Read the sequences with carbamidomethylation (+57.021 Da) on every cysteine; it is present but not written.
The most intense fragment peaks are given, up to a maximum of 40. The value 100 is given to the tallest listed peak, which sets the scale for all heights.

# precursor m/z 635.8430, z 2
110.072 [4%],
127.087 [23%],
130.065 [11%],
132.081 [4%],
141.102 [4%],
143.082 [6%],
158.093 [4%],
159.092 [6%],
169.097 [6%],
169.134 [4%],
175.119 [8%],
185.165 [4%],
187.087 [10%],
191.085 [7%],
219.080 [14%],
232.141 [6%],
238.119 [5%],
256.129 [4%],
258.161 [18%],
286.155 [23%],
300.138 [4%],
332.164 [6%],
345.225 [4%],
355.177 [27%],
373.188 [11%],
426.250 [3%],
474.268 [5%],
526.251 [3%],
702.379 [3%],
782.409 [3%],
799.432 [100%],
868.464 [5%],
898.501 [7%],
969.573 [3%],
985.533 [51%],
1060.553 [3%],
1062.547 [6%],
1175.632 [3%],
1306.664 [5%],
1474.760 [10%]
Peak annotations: 175.119 is y1+ +R | 345.225 is y3+ +AV | 474.268 is y4+ +E | 702.379 is y6+ +VE | 799.432 is y7+ +P | 898.501 is y8+ +V | 985.533 is y9+ +S | 286.155 is b2+ +VW | 373.188 is b3+ +S | 158.093 is y1-NH3+ | 782.409 is y7-NH3+ | 355.177 is b3-H2O+ | 258.161 is a2+ | 526.251 is internal-PVEEA | 159.092 is imm W
Peptide matches:
- VWSVPVEEAVR 99%
Calculated mass: 1269.6717 Da; Explained intensity: 63%; Cleavages seen: 7 of 10; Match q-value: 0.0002; Protein: Nitrogen regulatory protein P-II (glnB, A0ABY3Z2K7); Protein's organism: Streptomyces rimosus; Observed mass: 1269.671 Da

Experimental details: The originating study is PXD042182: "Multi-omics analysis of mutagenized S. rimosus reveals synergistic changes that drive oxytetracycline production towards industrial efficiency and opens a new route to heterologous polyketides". In terms of species, the sample is from Streptomyces rimosus subsp. rimosus. Recorded for this sample: material: cells. Proteolysis: trypsin. Instrument for these spectra: Q Exactive HF. Charge deconvolution was applied to those fragments whose charge was readable.